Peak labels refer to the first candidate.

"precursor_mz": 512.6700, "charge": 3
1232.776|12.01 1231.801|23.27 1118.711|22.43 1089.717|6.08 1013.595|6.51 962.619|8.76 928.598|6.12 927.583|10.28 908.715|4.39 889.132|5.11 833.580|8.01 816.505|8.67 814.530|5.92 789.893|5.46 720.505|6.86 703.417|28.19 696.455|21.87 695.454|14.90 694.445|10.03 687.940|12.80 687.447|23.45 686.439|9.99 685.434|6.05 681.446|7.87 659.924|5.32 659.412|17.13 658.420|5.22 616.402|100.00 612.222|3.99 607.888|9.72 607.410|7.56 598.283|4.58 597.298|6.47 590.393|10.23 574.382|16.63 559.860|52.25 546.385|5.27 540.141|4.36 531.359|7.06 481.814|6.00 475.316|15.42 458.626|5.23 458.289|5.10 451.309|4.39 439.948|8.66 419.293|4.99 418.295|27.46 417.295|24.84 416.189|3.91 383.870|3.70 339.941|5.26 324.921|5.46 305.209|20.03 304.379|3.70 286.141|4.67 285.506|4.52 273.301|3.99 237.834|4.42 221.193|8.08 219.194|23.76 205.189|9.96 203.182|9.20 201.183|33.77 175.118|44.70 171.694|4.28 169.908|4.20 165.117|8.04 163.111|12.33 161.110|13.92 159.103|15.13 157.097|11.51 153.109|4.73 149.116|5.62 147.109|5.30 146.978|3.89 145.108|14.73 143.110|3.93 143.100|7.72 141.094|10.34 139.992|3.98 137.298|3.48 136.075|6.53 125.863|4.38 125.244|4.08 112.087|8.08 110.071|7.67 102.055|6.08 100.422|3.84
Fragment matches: 559.860: y7++; 175.118: y1+; 703.417: b4+; 418.295: b1+; 417.295: y4++; 1118.711: y7+; 305.209: whole tag; 574.382: b3+; 475.316: b2+; 590.393: y2-NH3+; 962.619: y5+; 816.505: b5+; 112.087: immonium R-NH3; 833.580: y4+; 681.446: b7++; 607.410: y2+; 720.505: y3+; 102.055: immonium E; 481.814: y5++; 546.385: a3+
Suggested sequence: (+304.21)-IGVEIIK(+304.21)R, probability 90%
PTMs: an iTRAQ 8-plex tag on the N-terminus and an iTRAQ 8-plex tag on K7
Elemental formula: C56[13C]14H126N18[15N]2O17
Calculated monoisotopic mass: 1535.0020 Da
Mass error: -9.0 ppm
Bond coverage: 7 of 7
Protein match: Mitochondria-targeted chaperonin (CPN60_1, B7FQ72)
Location: 465-472
Precursor neutral mass: 1534.988 Da

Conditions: Species: Phaeodactylum tricornutum. Enzyme: trypsin. Measurements were performed with LTQ Orbitrap Velos as the instrument.